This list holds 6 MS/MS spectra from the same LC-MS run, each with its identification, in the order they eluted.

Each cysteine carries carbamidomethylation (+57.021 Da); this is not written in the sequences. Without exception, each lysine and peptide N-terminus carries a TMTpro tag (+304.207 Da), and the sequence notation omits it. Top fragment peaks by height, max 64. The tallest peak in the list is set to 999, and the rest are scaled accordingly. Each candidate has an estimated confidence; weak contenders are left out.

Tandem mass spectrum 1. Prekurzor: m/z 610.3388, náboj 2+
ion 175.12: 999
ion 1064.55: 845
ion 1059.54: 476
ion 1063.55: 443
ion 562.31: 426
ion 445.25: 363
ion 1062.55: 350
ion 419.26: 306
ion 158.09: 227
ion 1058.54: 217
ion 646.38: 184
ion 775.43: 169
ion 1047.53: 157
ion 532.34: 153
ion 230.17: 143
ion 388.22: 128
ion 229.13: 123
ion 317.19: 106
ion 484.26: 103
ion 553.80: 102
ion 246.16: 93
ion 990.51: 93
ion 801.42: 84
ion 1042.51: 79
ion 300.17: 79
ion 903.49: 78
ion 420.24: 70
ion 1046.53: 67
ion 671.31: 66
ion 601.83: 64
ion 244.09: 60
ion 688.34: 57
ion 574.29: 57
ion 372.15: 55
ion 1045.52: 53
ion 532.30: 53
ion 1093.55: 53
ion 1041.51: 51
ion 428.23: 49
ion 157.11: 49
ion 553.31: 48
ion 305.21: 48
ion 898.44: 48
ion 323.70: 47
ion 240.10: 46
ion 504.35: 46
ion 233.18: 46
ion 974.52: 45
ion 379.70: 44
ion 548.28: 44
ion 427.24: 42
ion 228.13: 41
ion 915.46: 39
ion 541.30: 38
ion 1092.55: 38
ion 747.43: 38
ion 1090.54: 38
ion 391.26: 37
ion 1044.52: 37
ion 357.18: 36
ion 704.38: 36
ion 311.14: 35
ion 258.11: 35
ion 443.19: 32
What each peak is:
y1-H2O 157.11
y1-NH3 158.09
y1 175.12
y2-NH3 229.13
y2 246.16
y3-NH3 300.17
intact tag 305.21
y3 317.19
b1 420.24
y5-NH3 428.23
y5 445.25
b3 562.31
precursor-NH3++ 601.83
b5 704.38
a6 747.43
b6 775.43
b8 903.49
b9 974.52
Best match: DAAAAAGAAAR (very likely)
Mods: only the fixed ones
Molecular formula: C44[13C]7H87N15[15N]2O17
Mass error: -0.9 ppm
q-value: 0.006
Measured neutral mass: 1218.663 Da
Order taken from the database: G7-A8

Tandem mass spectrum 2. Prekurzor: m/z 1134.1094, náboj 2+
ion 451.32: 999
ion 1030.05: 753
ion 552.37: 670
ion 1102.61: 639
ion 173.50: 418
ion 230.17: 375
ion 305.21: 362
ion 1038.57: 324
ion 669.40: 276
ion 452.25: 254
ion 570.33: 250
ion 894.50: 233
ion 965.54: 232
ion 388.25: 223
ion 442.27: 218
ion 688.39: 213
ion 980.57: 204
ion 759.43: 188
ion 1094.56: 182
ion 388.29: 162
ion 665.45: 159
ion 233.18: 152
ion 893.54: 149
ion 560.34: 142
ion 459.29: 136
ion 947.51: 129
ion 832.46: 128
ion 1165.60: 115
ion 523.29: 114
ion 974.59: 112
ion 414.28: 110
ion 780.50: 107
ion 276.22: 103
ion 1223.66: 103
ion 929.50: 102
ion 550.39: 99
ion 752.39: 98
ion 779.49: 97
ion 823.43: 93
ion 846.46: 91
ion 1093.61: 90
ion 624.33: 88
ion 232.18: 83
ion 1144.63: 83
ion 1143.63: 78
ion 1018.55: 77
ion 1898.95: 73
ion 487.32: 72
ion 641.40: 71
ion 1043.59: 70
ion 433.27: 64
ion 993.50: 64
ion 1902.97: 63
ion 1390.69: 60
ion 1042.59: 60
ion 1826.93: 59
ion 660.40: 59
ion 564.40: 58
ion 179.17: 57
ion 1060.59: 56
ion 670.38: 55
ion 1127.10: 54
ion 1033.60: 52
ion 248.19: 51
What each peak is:
intact tag 305.21
y1 451.32
b1 452.25
b2-CH4SO 459.29
b2 523.29
y2 552.37
b3-CH4SO 560.34
b3 624.33
y3 665.45
y9-H2O++ 670.38
b4-CH4SO 688.39
b4 752.39
b5-CH4SO 759.43
y4 779.49
b5 823.43
b6-CH4SO 846.46
y5 893.54
b7-CH4SO 947.51
y6 980.57
b7-H2O 993.50
b8-CH4SO 1060.59
y7 1143.63
y7 13C 1144.63
b9-CH4SO 1223.66
Best match: M(ox)ATQASTLYSNNITK (near certain)
Mods: oxidation on M1
Molecular formula: C85[13C]14H165N21[15N]4O32S
Mass error: -3.6 ppm
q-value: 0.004
Measured neutral mass: 2266.204 Da
Order taken from the database: S6-L8

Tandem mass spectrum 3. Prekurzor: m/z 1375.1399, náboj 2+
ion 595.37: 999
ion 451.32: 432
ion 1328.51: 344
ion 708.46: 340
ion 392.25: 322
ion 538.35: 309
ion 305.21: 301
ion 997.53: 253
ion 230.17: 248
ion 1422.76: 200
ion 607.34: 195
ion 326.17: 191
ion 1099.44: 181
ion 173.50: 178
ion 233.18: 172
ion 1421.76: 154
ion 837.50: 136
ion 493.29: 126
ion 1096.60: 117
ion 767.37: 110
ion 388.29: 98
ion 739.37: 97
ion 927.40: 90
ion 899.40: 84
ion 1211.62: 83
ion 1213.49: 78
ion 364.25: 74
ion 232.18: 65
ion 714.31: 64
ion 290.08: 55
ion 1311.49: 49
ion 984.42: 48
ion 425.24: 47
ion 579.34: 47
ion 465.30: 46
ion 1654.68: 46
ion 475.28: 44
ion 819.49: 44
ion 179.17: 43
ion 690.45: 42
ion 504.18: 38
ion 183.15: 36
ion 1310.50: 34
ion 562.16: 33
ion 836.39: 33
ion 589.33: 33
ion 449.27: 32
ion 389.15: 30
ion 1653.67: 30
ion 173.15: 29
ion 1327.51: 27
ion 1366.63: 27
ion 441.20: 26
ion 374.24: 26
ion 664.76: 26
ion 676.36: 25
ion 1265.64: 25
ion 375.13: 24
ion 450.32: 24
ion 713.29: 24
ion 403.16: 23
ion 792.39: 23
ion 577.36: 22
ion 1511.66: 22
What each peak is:
internal CE 290.08
intact tag 305.21
internal DPI 326.17
a1 364.25
internal DVC 375.13
internal VCE 389.15
b1 392.25
internal CEI 403.16
internal PIDV 425.24
internal DPID 441.20
y1 451.32
a2 465.30
b2-H2O 475.28
b2 493.29
internal DVCE 504.18
y2 538.35
y3-H2O 577.36
a3 579.34
b3-H2O 589.33
y3 595.37
b3 607.34
y4-H2O 690.45
y4 708.46
internal PIDVCE 714.31
a4 739.37
b4 767.37
y5-H2O 819.49
y5 837.50
a5 899.40
b5 927.40
b6 984.42
y6 997.53
y7 1096.60
b7 1099.44
y8 1211.62
b8 1213.49
b9-H2O 1310.50
b9-NH3 1311.49
b9 1328.51
precursor-NH3++ 1366.63
y10 1421.76
y10 13C 1422.76
b12 1653.67
b12 13C 1654.68
Best match: STNCCGDNDPIDVCEIGSK (near certain)
Mods: only the fixed ones
Molecular formula: C98[13C]14H183N27[15N]4O42S3
Mass error: +0.1 ppm
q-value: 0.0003
Measured neutral mass: 2748.265 Da
Order taken from the database: P10-I11

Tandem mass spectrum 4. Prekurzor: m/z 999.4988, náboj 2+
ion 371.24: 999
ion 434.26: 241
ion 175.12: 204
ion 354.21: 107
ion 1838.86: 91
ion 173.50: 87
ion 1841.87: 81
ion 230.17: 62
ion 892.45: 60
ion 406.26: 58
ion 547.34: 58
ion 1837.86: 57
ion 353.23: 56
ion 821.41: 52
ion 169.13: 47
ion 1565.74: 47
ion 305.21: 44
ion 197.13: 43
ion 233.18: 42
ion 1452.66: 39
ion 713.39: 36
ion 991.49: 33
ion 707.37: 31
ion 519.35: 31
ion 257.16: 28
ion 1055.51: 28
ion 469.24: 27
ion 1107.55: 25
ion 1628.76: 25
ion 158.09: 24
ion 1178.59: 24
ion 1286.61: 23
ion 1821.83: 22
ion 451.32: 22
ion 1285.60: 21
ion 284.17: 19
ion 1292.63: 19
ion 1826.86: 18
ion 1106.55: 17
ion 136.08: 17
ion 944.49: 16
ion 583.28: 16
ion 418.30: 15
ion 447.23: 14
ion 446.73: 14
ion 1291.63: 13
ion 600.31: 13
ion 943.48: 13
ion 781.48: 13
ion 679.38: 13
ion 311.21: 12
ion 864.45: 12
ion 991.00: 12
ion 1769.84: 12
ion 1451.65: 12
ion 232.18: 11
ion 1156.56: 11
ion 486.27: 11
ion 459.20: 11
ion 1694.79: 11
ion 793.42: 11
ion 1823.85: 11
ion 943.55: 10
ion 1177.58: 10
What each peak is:
Y immonium 136.08
y1-NH3 158.09
internal PV-CO 169.13
y1 175.12
internal PV 197.13
y2-NH3 257.16
intact tag 305.21
y3-H2O 353.23
y3-NH3 354.21
y3 371.24
a1 406.26
b1 434.26
internal ICNA 459.20
y4-NH3 469.24
y4 486.27
a2 519.35
b2 547.34
y5-NH3 583.28
y5 600.31
a3 679.38
b3 707.37
y6 713.39
a4 793.42
b4 821.41
a5 864.45
b5 892.45
y8 943.48
b6 1055.51
y9 1106.55
b7 1156.56
y10 1177.58
b8 1285.60
b8 13C 1286.61
y11 1291.63
y11 13C 1292.63
y12 1451.65
Best match: EICNAYTELNDPVR (near certain)
Mods: only the fixed ones
Molecular formula: C79[13C]7H137N21[15N]2O29S
Mass error: -0.9 ppm
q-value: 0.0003
Measured neutral mass: 1996.983 Da
Order taken from the database: P12-V13

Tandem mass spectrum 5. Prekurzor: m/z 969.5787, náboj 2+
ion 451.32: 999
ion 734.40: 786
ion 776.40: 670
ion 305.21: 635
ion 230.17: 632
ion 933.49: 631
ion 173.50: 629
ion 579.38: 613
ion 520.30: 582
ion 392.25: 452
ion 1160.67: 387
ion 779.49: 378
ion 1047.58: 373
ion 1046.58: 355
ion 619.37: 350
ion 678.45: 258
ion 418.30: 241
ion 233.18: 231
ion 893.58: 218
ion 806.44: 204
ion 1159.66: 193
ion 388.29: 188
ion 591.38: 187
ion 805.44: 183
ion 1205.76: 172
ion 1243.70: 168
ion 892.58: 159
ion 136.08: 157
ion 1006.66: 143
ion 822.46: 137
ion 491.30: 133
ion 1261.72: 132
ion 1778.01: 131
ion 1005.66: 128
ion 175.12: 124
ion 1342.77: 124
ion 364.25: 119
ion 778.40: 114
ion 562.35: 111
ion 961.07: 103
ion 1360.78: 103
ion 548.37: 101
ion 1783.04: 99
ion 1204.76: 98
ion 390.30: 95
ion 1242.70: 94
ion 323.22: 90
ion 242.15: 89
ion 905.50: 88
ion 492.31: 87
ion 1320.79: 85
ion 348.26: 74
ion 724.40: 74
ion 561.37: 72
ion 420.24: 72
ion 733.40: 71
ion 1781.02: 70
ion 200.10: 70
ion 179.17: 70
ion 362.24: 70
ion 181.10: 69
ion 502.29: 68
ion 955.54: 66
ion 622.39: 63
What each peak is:
internal AQ 200.10
internal QL 242.15
intact tag 305.21
a1 364.25
b1 392.25
y1 451.32
a2 492.31
b2-H2O 502.29
b2 520.30
y2-H2O 561.37
y2-NH3 562.35
y2 579.38
a3 591.38
b3 619.37
y3 678.45
b4 734.40
y4 779.49
b5 805.44
y5 892.58
a6 905.50
b6 933.49
precursor-NH3++ 961.07
y6 1005.66
y6 13C 1006.66
b7 1046.58
b7 13C 1047.58
b8 1159.66
y8 1204.76
b9-H2O 1242.70
Best match: SQVDAQLLTVQK (near certain)
Mods: only the fixed ones
Molecular formula: C73[13C]14H150N18[15N]4O26
Mass error: -0.7 ppm
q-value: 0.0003
Measured neutral mass: 1937.143 Da
Order taken from the database: none

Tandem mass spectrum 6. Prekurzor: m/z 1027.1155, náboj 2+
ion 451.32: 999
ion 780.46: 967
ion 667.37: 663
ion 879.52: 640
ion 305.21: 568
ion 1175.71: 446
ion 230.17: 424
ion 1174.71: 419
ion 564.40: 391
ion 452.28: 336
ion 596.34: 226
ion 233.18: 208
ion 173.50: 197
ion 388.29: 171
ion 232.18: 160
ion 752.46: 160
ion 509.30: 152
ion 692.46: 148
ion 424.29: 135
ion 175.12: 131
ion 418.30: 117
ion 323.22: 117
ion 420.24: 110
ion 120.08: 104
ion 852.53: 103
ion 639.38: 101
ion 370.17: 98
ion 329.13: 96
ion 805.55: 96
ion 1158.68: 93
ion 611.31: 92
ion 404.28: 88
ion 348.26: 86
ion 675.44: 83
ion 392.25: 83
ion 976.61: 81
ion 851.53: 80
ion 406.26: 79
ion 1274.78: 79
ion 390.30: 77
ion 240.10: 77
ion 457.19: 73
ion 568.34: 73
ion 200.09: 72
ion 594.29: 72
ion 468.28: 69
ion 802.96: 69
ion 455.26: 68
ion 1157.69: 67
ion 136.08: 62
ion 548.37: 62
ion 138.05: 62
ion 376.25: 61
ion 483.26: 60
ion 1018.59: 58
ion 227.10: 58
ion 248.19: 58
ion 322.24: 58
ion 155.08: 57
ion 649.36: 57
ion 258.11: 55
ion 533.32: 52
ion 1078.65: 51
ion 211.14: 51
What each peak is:
F immonium 120.08
intact tag 305.21
internal PTGN 370.17
a1 424.29
y1 451.32
b1 452.28
internal PTGNL 483.26
b2 509.30
y2 564.40
a3 568.34
b3 596.34
internal PTGNLQ 611.31
a4 639.38
b4-H2O 649.36
b4 667.37
y3-NH3 675.44
y3 692.46
a5 752.46
b5 780.46
y4 805.55
a6 851.53
b6 879.52
y6 976.61
y8-NH3 1157.69
y8-NH3 13C 1158.68
y8 1174.71
y8 13C 1175.71
Best match: FGSALVPTGNLQLK (near certain)
Mods: only the fixed ones
Molecular formula: C82[13C]14H159N19[15N]4O25
Mass error: -3.1 ppm
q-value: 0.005
Measured neutral mass: 2052.216 Da
Order taken from the database: P7-T8, G9-N10

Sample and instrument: Sample organism: Rattus norvegicus. Experimental condition: material: whole brain. Peptides were generated by digestion with trypsin. Acquisition details: instrument Orbitrap Fusion, fragmentation HCD.